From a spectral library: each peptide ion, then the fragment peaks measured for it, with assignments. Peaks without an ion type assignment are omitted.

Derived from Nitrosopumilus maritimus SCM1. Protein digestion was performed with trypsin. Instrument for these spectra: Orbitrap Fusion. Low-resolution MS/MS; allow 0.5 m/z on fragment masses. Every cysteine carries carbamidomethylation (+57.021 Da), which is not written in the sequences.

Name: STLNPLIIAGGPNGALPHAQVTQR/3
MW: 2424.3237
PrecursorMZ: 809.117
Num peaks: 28
189.15 120 b2
284.22 177 b3-H2O
398.27 72 b4-H2O
404.28 86 y3
416.27 149 b4
468.94 88 y8(2+)
496.32 74 b5-NH3
513.38 73 b5
609.35 83 b6-NH3
626.41 108 b6
631.41 80 y5
670.74 79 y20(3+)
694.90 116 y13(2+)
702.45 173 y6
722.45 85 b7-NH3
723.39 196 y14(2+)
739.48 87 b7
751.96 399 y15(2+)
787.47 514 y16(2+)
844.00 628 y17(2+)
900.55 267 y18(2+)
936.59 999 y8
937.59 362 y8 13C
1005.62 323 y20(2+)
1049.62 187 y9
1050.67 109 y9 13C
1177.66 99 y11
1502.89 98 y15
Certainty: 0.99

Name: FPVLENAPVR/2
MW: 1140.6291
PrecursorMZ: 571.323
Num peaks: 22
175.14 160 y1
217.11 234 a2
245.10 282 b2
316.23 51 a3
326.21 243 b3-H2O
344.19 183 b3
371.28 84 y3
425.33 86 y4-NH3
439.30 47 b4-H2O
442.29 70 y4
457.34 65 b4
497.86 537 y9(2+)
556.35 182 y5
557.34 62 y5 13C
685.39 520 y6
686.44 199 y6 13C
798.47 999 y7
799.47 315 y7 13C
897.60 604 y8
898.58 252 y8 13C
994.63 136 y9
995.59 93 y9 13C
Certainty: 0.99

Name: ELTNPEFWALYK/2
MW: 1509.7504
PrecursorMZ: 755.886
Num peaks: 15
129.11 228 y1-H2O
147.12 267 y1
159.14 137 Imm-W
215.23 999 a2
225.16 229 b2-H2O
243.18 503 b2
310.20 387 y2
326.28 334 b3-H2O
344.24 135 b3
423.31 214 y3
441.24 152 b4-NH3
494.36 229 y4
680.44 161 y5
956.59 135 y7
1053.55 424 y8
Certainty: 0.99

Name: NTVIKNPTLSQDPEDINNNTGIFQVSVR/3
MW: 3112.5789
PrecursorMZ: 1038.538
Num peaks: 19
175.12 347 y1
315.17 413 b3
361.30 653 y3
460.28 525 y4
588.29 296 y5
652.36 282 b6-H2O
670.39 686 b6
735.46 884 y6
736.44 421 y6 13C
901.98 375 y16(2+)
905.60 999 y8
1006.68 562 y9
1234.77 497 y11
1235.67 282 y11 13C
1311.73 710 b12
1312.71 304 b12 13C
1331.64 284 y12-NH3
1348.78 824 y12
1349.71 798 y12 13C
Certainty: 0.99